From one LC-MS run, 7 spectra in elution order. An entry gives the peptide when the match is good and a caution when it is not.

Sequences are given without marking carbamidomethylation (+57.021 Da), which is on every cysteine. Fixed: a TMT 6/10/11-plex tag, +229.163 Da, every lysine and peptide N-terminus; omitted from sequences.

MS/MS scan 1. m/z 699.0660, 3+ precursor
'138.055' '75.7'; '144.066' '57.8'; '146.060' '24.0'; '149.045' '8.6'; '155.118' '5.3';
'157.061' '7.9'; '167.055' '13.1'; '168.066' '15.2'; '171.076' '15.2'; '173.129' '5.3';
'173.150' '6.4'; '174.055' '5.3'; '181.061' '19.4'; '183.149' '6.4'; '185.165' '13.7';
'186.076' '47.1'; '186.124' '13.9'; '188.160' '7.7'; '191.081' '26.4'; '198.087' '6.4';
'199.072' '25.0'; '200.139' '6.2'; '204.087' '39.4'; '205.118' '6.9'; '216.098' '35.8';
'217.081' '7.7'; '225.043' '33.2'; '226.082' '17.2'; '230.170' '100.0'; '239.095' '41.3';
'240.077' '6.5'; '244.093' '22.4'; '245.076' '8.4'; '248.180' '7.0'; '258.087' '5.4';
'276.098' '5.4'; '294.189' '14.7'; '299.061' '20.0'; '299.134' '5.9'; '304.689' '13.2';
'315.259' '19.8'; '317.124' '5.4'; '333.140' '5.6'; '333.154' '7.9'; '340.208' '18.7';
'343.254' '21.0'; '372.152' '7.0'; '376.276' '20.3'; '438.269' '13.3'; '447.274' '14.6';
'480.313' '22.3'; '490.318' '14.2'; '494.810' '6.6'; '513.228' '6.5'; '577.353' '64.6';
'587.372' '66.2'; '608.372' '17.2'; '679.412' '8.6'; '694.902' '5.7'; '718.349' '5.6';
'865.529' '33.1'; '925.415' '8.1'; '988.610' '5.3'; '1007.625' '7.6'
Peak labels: 376.276 = y1, 490.318 = y2, 587.372 = y3, 294.189 = y3++, 343.254 = b1, 480.313 = b2, 608.372 = b3, 304.689 = b3++, 679.412 = b4, 340.208 = b4++, 447.274 = b6++, 438.269 = b6-H2O++, 988.610 = b7-H2O, 494.810 = b7-H2O++, 315.259 = a1, 138.055 = HexNAc fragment oxonium, 144.066 = HexNAc fragment oxonium, 168.066 = HexNAc-2H2O oxonium, 186.076 = HexNAc-H2O oxonium, 204.087 = HexNAc oxonium, 577.353 = Y0+++, 865.529 = Y0++, 230.170 = tag ion
Shortlist:
- IHQAIT(O-HexNAc1Hex1)LHPNK - strong, 90%
Calculated monoisotopic mass: 2094.1727 Da | Cleavages seen: 8 of 10

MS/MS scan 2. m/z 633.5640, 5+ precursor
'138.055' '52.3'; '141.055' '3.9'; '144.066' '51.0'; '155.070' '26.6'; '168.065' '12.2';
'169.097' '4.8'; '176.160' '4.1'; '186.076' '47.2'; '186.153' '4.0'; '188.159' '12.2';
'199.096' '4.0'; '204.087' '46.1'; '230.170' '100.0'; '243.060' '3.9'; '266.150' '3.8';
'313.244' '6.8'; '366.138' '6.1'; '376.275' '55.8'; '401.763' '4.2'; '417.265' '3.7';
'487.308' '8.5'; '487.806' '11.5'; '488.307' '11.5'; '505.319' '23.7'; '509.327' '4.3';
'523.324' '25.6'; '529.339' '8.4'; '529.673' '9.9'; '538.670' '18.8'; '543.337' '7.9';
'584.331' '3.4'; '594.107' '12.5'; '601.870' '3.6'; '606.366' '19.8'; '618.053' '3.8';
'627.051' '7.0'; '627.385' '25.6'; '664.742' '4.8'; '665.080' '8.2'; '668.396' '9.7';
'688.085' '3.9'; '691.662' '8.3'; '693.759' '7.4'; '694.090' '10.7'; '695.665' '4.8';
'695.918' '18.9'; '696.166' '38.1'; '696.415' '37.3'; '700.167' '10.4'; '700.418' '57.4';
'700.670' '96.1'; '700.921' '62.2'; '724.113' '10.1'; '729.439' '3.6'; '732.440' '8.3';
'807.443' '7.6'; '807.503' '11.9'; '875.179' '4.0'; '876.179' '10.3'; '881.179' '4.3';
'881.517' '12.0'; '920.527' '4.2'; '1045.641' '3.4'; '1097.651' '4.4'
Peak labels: 376.275 = y1, 505.319 = y2, 606.366 = y3, 807.443 = y5, 920.527 = y6, 401.763 = b3++, 487.806 = b5++, 1045.641 = b6, 523.324 = b6++, 807.503 = b9++, 538.670 = b9+++, 627.051 = b12+++, 664.742 = b13+++, 693.759 = b14+++, 487.308 = y2-H2O, 584.331 = y9-H2O++, 417.265 = a2, 138.055 = HexNAc fragment oxonium, 144.066 = HexNAc fragment oxonium, 168.065 = HexNAc-2H2O oxonium, 186.076 = HexNAc-H2O oxonium, 204.087 = HexNAc oxonium, 366.138 = HexHexNAc oxonium, 700.418 = Y0++++, 169.097 = internal AP, 266.150 = internal PPA, 230.170 = tag ion, 488.307 = b5++ iso1, 665.080 = b13+++ iso1, 694.090 = b14+++ iso1, 700.670 = Y0++++ iso1, 700.921 = Y0++++ iso2
Shortlist:
- SQKATAPNKPPALSNTEK, carrying O-linked sugar of composition HexNAc1Hex1 (+365.132 Da) at an undetermined site - strong, 90%

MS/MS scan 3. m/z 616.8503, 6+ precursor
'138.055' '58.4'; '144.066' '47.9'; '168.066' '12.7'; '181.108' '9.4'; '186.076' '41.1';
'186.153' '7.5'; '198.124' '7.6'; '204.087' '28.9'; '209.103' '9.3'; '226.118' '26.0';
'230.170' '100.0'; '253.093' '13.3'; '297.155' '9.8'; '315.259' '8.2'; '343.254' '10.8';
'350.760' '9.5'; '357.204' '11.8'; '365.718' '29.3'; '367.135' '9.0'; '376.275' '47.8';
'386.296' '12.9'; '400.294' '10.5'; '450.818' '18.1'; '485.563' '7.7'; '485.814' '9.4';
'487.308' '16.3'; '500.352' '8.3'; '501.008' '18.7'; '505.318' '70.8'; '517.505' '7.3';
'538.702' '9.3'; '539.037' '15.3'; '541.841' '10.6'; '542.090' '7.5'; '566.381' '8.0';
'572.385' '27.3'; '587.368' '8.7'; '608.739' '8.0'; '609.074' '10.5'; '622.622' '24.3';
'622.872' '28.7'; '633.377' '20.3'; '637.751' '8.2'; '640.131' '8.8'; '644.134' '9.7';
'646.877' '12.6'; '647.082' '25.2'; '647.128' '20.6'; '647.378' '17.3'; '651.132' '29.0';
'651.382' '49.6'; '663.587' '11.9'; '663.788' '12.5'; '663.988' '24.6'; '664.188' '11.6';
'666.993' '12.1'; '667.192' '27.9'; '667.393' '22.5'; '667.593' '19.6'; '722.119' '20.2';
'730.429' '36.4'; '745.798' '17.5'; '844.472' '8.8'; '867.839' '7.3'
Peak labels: 376.275 = y1, 505.318 = y2, 633.377 = y3, 730.429 = y4, 365.718 = y4++, 844.472 = y5, 343.254 = b1, 350.760 = b2++, 400.294 = b3++, 450.818 = b4++, 500.352 = b5++, 572.385 = b7++, 501.008 = b8+++, 538.702 = b9+++, 647.082 = b12+++, 722.119 = b14+++, 745.798 = b15+++, 867.839 = b18+++, 487.308 = y2-H2O, 357.204 = y4-NH3++, 315.259 = a1, 138.055 = HexNAc fragment oxonium, 144.066 = HexNAc fragment oxonium, 168.066 = HexNAc-2H2O oxonium, 186.076 = HexNAc-H2O oxonium, 204.087 = HexNAc oxonium, 666.993 = Y0^5, 181.108 = internal AH-CO, 198.124 = internal PQ-CO, 209.103 = internal AH, 226.118 = internal PQ, 253.093 = internal HD, 297.155 = internal PQA, 367.135 = internal HDN, 230.170 = tag ion, 539.037 = b9+++ iso1, 667.192 = Y0^5 iso1, 667.393 = Y0^5 iso2, 667.593 = Y0^5 iso3
Shortlist:
- LKVTVSGKITHSPQAHDNPQEK plus O-linked sugar of composition HexNAc1Hex1 (+365.132 Da), site not determined - strong, 90%

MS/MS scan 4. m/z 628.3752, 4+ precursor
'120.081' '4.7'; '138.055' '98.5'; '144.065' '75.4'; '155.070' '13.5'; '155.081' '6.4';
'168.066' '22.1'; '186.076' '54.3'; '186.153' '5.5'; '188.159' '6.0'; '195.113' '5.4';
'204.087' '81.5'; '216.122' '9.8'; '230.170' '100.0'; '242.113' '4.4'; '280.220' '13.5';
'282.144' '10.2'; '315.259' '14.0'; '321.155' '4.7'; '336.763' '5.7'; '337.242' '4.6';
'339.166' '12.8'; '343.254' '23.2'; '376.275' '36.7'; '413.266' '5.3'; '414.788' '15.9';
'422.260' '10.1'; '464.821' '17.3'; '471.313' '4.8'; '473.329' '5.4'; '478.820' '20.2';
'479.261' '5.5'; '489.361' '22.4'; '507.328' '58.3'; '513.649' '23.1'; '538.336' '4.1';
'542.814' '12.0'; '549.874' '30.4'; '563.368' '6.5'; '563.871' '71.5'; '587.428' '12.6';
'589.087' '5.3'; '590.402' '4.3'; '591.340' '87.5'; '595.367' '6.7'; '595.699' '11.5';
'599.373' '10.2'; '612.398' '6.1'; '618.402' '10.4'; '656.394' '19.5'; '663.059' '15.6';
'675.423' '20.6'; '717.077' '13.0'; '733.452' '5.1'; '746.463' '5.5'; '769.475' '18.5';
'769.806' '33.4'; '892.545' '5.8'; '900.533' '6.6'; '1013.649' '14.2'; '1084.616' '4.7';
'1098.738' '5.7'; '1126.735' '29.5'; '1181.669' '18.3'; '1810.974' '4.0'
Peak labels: 376.275 = y1, 489.361 = y2, 618.402 = y3, 675.423 = y4, 746.463 = y5, 422.260 = y6++, 900.533 = y7, 1084.616 = y9, 542.814 = y9++, 1181.669 = y10, 591.340 = y10++, 587.428 = b1, 414.788 = b3++, 478.820 = b4++, 1013.649 = b5, 507.328 = b5++, 1126.735 = b6, 563.871 = b6++, 612.398 = b7++, 1098.738 = a6, 138.055 = HexNAc fragment oxonium, 144.065 = HexNAc fragment oxonium, 168.066 = HexNAc-2H2O oxonium, 186.076 = HexNAc-H2O oxonium, 204.087 = HexNAc oxonium, 769.806 = Y0+++, 155.081 = internal GP, 195.113 = internal PP, 242.113 = internal PSG, 282.144 = internal PPS, 339.166 = internal PPSG, 230.170 = tag ion
Shortlist:
- KLQQGIPPS(O-HexNAc1)GPAGELK - strong, 90%
Calculated monoisotopic mass: 2509.4724 Da | Cleavages seen: 13 of 15

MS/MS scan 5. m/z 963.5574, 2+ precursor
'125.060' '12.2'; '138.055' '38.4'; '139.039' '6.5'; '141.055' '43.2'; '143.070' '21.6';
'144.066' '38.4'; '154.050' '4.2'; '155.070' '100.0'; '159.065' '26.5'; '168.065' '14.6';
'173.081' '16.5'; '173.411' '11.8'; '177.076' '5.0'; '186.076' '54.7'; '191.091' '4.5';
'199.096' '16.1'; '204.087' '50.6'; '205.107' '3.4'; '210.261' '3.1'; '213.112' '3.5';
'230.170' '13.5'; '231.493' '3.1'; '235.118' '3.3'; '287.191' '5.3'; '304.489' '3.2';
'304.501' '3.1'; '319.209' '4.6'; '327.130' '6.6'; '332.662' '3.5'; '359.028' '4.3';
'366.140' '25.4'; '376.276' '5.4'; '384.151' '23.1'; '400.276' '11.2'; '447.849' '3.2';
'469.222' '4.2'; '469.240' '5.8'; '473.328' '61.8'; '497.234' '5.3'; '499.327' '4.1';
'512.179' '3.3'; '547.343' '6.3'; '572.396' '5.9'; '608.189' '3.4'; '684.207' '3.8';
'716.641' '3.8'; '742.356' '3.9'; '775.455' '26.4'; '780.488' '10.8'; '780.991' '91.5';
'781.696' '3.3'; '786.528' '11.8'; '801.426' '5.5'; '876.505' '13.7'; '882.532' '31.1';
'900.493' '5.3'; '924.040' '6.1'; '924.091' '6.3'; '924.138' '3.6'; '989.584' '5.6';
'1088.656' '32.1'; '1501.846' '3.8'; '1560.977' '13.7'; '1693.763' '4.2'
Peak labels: 376.276 = y1, 473.328 = y2, 572.396 = y3, 786.528 = y5, 287.191 = b1, 400.276 = b2, 547.343 = b3, 775.455 = b5, 876.505 = b6, 989.584 = b7, 1088.656 = b8, 138.055 = HexNAc fragment oxonium, 144.066 = HexNAc fragment oxonium, 168.065 = HexNAc-2H2O oxonium, 186.076 = HexNAc-H2O oxonium, 204.087 = HexNAc oxonium, 366.140 = HexHexNAc oxonium, 780.991 = Y0++, 882.532 = Y1++, 1560.977 = Y0, 230.170 = tag ion
Shortlist:
- GIFLDT(O-HexNAc1Hex1)IVPK - strong, 90%
Calculated monoisotopic mass: 1925.1015 Da | Cleavages seen: 8 of 9

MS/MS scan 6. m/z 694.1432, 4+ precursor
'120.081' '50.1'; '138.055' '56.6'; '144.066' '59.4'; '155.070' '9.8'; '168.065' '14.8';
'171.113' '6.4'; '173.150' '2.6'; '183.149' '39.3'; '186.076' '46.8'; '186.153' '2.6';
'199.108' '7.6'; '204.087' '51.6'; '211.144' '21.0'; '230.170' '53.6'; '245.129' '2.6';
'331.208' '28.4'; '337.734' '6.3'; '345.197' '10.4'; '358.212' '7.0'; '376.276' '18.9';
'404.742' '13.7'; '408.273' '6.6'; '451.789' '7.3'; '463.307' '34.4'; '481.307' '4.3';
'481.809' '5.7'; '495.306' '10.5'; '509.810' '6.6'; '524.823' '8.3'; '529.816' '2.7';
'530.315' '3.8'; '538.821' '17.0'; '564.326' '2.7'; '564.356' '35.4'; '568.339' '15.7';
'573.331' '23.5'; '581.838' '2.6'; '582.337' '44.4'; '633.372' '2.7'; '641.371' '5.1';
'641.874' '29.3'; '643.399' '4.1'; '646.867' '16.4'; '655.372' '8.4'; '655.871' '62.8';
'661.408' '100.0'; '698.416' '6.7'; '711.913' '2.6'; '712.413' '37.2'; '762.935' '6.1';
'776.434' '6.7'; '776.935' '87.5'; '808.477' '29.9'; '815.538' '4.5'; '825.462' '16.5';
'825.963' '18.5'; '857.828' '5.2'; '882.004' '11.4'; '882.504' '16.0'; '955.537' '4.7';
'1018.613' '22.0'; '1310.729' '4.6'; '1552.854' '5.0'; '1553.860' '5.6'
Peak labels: nothing assigned
Shortlist: not identified

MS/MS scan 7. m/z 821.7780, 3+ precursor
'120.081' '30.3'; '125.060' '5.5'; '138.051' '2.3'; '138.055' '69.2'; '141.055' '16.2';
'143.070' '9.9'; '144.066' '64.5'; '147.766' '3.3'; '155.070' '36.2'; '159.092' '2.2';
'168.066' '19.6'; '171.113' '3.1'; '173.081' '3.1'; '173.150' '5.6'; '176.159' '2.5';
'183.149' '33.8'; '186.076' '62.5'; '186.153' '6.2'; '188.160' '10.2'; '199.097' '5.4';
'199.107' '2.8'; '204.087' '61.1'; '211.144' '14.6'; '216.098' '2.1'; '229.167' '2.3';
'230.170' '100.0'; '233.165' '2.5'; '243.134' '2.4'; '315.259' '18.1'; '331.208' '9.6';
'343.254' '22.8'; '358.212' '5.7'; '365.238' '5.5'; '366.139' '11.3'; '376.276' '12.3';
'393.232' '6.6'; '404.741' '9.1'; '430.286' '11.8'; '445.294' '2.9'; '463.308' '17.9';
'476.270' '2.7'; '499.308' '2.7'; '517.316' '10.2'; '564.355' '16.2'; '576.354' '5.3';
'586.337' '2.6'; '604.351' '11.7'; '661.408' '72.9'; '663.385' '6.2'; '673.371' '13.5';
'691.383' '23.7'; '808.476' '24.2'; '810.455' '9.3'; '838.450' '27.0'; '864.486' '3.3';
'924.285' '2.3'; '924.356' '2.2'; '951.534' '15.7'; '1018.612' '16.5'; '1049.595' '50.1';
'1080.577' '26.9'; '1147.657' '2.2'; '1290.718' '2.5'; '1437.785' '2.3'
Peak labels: 376.276 = y1, 463.308 = y2, 564.355 = y3, 661.408 = y4, 331.208 = y4++, 808.476 = y5, 404.741 = y5++, 1018.612 = y7, 1147.657 = y8, 343.254 = b1, 430.286 = b2, 517.316 = b3, 604.351 = b4, 691.383 = b5, 838.450 = b6, 951.534 = b7, 1080.577 = b8, 1290.718 = b10, 1437.785 = b11, 445.294 = y2-H2O, 499.308 = b3-H2O, 586.337 = b4-H2O, 673.371 = b5-H2O, 315.259 = a1, 576.354 = a4, 663.385 = a5, 810.455 = a6, 138.055 = HexNAc fragment oxonium, 144.066 = HexNAc fragment oxonium, 168.066 = HexNAc-2H2O oxonium, 186.076 = HexNAc-H2O oxonium, 204.087 = HexNAc oxonium, 366.139 = HexHexNAc oxonium, 1049.595 = Y0++, 171.113 = internal PT-CO, 183.149 = internal PI-CO, 199.107 = internal PT, 211.144 = internal PI, 243.134 = internal IE, 358.212 = internal PIF, 120.081 = imm. F, 230.170 = tag ion
Shortlist:
- ISSSSFIEPIFPTSK and O-linked sugar of composition HexNAc1Hex1 (+365.132 Da), position not fixed by the fragments - strong, 90%

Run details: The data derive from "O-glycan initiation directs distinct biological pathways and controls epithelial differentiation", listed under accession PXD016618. The specimen is from Homo sapiens. Conditions of this sample: run type: fraction series; strain: HaCaT; material: keratinocyte cell line; extract: Jacalin lectin enriched desialylated O-glycopeptides; method: TMT10plex, Orbitrap Fusion, HCD/ETD; mixed conditions: wild type, GALNT1 knockout, GALNT2 knockout, GALNT3 knockout (three clones each); fraction: high pH fraction 7. Peptides were generated by digestion with trypsin.